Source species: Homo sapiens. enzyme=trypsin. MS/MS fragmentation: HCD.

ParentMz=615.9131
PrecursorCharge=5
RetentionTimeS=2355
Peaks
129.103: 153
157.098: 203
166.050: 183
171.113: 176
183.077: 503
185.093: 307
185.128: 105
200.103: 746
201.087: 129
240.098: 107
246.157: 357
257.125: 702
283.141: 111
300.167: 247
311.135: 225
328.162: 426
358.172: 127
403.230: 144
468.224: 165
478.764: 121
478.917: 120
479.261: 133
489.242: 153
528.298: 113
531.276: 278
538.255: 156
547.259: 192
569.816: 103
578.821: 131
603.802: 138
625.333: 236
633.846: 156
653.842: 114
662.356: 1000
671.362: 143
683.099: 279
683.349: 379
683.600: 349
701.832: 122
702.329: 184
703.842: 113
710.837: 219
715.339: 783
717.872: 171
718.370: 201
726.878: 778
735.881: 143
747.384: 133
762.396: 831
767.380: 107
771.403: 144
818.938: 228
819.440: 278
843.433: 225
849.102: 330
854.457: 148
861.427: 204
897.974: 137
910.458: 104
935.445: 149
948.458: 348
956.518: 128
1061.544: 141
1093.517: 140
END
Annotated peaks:
246.16	y2 +AR
489.24	y5 +GGE
715.34	y7 +PE
358.17	y7²⁺
843.43	y8 +K
956.52	y9 +L
478.76	y9²⁺
528.30	y10²⁺ +V
578.82	y11²⁺ +T
671.36	y13²⁺ +GQ
735.88	y14²⁺ +E
771.40	y15²⁺ +A
200.10	b2 +AQ
257.13	b3 +G
328.16	b4 +A
710.84	b15²⁺
569.82	y11-H2O²⁺
633.85	y12-H2O²⁺
662.36	y13-H2O²⁺
726.88	y14-H2O²⁺
762.40	y15-H2O²⁺
818.94	y16-H2O²⁺
854.46	y17-H2O²⁺
897.97	y18-H2O²⁺
183.08	b2-NH3
240.10	b3-NH3
311.14	b4-NH3
701.83	b15-H2O²⁺
702.33	b15-NH3²⁺
300.17	a4
157.10	PS-CO internal
185.09	PS internal
185.13	AL internal
201.09	AE internal
819.44	y16-H2O²⁺ iso1
Suggested sequence: AQGAPSPSAHMNLSALAEGQTVLKPEGGEAR as its M+1 isotope
Reliability: strong, 90%
Calculated mass: 3073.5251 Da
Protein's organism: Homo sapiens
Stretches of unproven order: A1-Q2, P5-A15, G19-Q20, P25-E26, G27-E29, A30-R31